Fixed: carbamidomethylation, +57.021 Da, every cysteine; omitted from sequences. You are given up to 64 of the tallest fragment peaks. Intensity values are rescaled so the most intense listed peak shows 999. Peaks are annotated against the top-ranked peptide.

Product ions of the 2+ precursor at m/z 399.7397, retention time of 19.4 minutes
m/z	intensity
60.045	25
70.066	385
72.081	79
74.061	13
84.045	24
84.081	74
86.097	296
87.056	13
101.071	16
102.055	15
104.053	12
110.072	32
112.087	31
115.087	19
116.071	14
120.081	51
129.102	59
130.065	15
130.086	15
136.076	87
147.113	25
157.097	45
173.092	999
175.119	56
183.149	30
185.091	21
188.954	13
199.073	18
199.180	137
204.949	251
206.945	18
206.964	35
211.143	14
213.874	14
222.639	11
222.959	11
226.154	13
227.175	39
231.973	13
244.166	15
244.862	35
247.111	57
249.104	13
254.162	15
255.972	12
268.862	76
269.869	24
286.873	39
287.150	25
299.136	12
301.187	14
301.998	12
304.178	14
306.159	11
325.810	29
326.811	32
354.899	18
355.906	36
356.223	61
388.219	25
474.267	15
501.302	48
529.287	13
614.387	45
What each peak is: 147.113 = y1 | 244.166 = y2 | 301.187 = y3 | 388.219 = y4 | 501.302 = y5 | 614.387 = y6 | 356.223 = y7^2 | 185.091 = b2 | 129.102 = y1-H2O | 130.086 = y1-NH3 | 226.154 = y2-H2O | 60.045 = a1 | 157.097 = a2 | 70.066 = imm P | 84.081 = imm K-NH3 | 86.097 = imm L/I
Candidate: SPILSGPK
Chance of being right: 99%
Next best: -
Modifications: none
Molecular formula: C36H63N9O11
Mass error: +0.2 ppm
Cleavages seen: 7 of 7
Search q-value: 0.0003
Protein match: SH3 and multiple ankyrin repeat domains protein 2 (SHANK2, Q9UPX8)
Position in protein: 1613-1620
Measured neutral mass: 797.465 Da
Order not fixed by the main ion series: none

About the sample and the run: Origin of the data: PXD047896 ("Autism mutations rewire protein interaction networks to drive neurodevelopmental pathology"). The sample comes from Homo sapiens. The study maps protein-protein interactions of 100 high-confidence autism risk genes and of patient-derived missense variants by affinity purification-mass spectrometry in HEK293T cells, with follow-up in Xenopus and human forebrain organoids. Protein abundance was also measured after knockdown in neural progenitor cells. Sample conditions: method: Orbitrap Fusion Lumos, label-free. Proteins were subjected to digestion with trypsin. Peptides were fragmented with HCD.